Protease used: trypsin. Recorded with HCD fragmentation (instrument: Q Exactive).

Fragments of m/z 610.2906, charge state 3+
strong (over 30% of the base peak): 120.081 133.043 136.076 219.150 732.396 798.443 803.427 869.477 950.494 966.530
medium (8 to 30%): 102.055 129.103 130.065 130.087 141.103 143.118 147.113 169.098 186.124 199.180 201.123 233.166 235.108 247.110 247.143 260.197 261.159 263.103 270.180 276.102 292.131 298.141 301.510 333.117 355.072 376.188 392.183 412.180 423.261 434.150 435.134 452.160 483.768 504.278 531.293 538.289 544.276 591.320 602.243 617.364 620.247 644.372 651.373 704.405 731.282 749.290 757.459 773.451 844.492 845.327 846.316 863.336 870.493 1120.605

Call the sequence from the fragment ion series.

With m/z 610.2906 and charge 3+, the precursor has a neutral mass of 1827.850 Da.

y fragments, read from the C-terminus, starting with one water and one proton (19.018):
y1 147.113: +128.095 = K
y2 260.197: +113.084 = L/I
y3 423.261: +163.064 = Y
y4 538.289: +115.028 = D
y5 651.373: +113.084 = L/I
y6 798.443: +147.070 = F
y7 869.477: +71.034 = A
y8 966.530: +97.053 = P
Last y ion to whole peptide (MH+): 862.33 = residues left unassigned

The b series is read from the N-terminus and starts from a proton (1.007):
b2 292.131: +291.124 = a gap (could be Q + Y, in either order)
b3 452.160: +160.029 = C(+57.02)
b5 620.247: +168.087 = a gap (could be A + P, in either order)
b6 749.290: +129.043 = E
b7 863.336: +114.046 = N

Reading, N- to C-terminus: {291.124}C(+57.02){168.087}ENPAFLDYLK (unresolved stretches are given as masses). Read L as L or I.

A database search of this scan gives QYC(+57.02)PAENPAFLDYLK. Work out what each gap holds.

291.124 = QY (calculated 291.122)
168.087 = PA (calculated 168.090)
The peptide's calculated mass is 1827.850 Da.

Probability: 99%
Peaks accounted for: y1 at 147.113, y2 at 260.197, y3 at 423.261, y4 at 538.289, y5 at 651.373, y6 at 798.443, y7 at 869.477, y8 at 966.530, y8²⁺ at 483.768, b2 at 292.131, b3 at 452.160, b5 at 620.247, b6 at 749.290, b7 at 863.336, y1-H2O at 129.103, y1-NH3 at 130.087, b3-H2O at 434.150, b3-NH3 at 435.134, b5-H2O at 602.243, b6-H2O at 731.282, b7-H2O at 845.327, b7-NH3 at 846.316, internal PA-CO at 141.103, internal PA at 169.098, internal FL-CO at 233.166, internal FL at 261.159, internal PAE at 298.141, internal FLD at 376.188, internal LDY at 392.183, internal PAEN at 412.180, internal PAFLD at 544.276, immonium E at 102.055, immonium F at 120.081, immonium C(cam) at 133.043, immonium Y at 136.076